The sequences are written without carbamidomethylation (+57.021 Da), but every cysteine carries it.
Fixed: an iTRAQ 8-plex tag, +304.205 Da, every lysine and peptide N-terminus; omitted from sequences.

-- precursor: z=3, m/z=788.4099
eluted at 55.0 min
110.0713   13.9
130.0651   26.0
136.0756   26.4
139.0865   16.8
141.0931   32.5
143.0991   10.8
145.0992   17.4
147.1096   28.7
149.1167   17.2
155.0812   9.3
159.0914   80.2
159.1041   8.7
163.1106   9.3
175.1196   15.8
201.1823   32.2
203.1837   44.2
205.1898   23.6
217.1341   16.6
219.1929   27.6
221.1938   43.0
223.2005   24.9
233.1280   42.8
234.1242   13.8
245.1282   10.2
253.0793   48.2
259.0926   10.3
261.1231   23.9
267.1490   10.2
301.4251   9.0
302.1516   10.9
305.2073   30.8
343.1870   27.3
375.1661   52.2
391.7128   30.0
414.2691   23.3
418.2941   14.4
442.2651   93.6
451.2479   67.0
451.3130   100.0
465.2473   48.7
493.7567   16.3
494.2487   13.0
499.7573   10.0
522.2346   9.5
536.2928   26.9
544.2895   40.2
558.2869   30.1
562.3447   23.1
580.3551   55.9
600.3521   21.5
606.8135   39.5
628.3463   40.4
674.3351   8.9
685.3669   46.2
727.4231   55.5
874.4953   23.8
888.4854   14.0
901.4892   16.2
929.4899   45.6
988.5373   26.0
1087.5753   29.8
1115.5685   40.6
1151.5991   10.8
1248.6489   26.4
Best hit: HWGPFWPYNFFEK (0.99)
Calculated monoisotopic mass: 2362.2149 Da; Mass error: -3.0 ppm; Explained intensity: 61%; Backbone bonds with an ion: 12 of 12; Termini: one end was not made by the enzyme; Stretches of unproven order: none
Peak annotations:
110.0713   13.9 <imm. H>
130.0651   26.0 <none>
136.0756   26.4 <imm. Y>
139.0865   16.8 <none>
141.0931   32.5 <none>
143.0991   10.8 <none>
145.0992   17.4 <none>
147.1096   28.7 <none>
149.1167   17.2 <none>
155.0812   9.3 <GP internal>
159.0914   80.2 <imm. W>
159.1041   8.7 <none>
163.1106   9.3 <none>
175.1196   15.8 <none>
201.1823   32.2 <none>
203.1837   44.2 <none>
205.1898   23.6 <none>
217.1341   16.6 <PF-CO internal>
219.1929   27.6 <none>
221.1938   43.0 <none>
223.2005   24.9 <none>
233.1280   42.8 <PY-CO internal>
234.1242   13.8 <none>
245.1282   10.2 <PF internal>
253.0793   48.2 <none>
259.0926   10.3 <none>
261.1231   23.9 <PY internal>
267.1490   10.2 <none>
301.4251   9.0 <none>
302.1516   10.9 <none>
305.2073   30.8 <none>
343.1870   27.3 <b3++>
375.1661   52.2 <PYN internal>
391.7128   30.0 <b4++>
414.2691   23.3 <a1+>
418.2941   14.4 <none>
442.2651   93.6 <b1+>
451.2479   67.0 <none>
451.3130   100.0 <y1+>
465.2473   48.7 <b5++>
493.7567   16.3 <none>
494.2487   13.0 <none>
499.7573   10.0 <none>
522.2346   9.5 <PYNF internal>
536.2928   26.9 <none>
544.2895   40.2 <none>
558.2869   30.1 <b6++>
562.3447   23.1 <y2-H2O+>
580.3551   55.9 <y2+>
600.3521   21.5 <a2+>
606.8135   39.5 <b7++>
628.3463   40.4 <b2+>
674.3351   8.9 <none>
685.3669   46.2 <b3+>
727.4231   55.5 <y3+>
874.4953   23.8 <y4+>
888.4854   14.0 <none>
901.4892   16.2 <a5+>
929.4899   45.6 <b5+>
988.5373   26.0 <y5+>
1087.5753   29.8 <a6+>
1115.5685   40.6 <b6+>
1151.5991   10.8 <y6+>
1248.6489   26.4 <y7+>

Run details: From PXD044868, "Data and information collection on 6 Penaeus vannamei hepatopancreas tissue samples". Species of origin: Penaeus vannamei. Conditions of this sample: material: hepatopancreas; treatment: white spot syndrome virus infection; time: 12 h post infection. Proteins were proteolysed with trypsin. Mass spectrometer: Q Exactive HF.